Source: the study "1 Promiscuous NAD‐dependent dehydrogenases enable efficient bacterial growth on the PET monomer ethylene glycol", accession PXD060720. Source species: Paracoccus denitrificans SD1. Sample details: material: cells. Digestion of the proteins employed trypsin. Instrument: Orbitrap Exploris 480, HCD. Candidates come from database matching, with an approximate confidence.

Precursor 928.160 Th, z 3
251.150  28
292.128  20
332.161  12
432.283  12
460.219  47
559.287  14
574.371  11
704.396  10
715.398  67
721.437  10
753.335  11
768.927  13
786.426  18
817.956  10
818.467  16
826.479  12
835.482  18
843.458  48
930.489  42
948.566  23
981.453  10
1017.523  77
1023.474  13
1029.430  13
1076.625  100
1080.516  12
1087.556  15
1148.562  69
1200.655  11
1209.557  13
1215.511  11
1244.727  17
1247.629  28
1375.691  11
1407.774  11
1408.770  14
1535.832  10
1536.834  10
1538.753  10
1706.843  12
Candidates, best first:
1) LHPLLFNLQPAYQVMSSGAPADTLAK [confident]
PTMs: none
Calculated mass: 2781.4524 Da
Cleavages seen: 15 of 25
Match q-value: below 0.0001
From protein: TRAP dicarboxylate transporter-DctP subunit (Pden_3209, A1B6Z6)
Taxon: Paracoccus denitrificans
Measured neutral mass: 2781.458 Da
Order taken from the database: L1-H2, P3-L5, P10-A11, G18-A19, P20-D22, T23-K26
Peak identities: 251.150 b2, 292.128 int(YQ), 332.161 int(PAY), 432.283 y4, 460.219 int(QPAY), 559.287 int(PAYQV), 574.371 b5, 704.396 b12^2+, 715.398 y7, 721.437 b6, 817.956 b14^2+, 835.482 b7, 843.458 y9, 930.489 y10, 948.566 b8, 1017.523 y11, 1076.625 b9, 1148.562 y12, 1247.629 y13, 1375.691 y14, 1407.774 b12, 1408.770 b12 isotope, 1535.832 b13, 1536.834 b13 isotope, 1538.753 y15, 1706.843 y17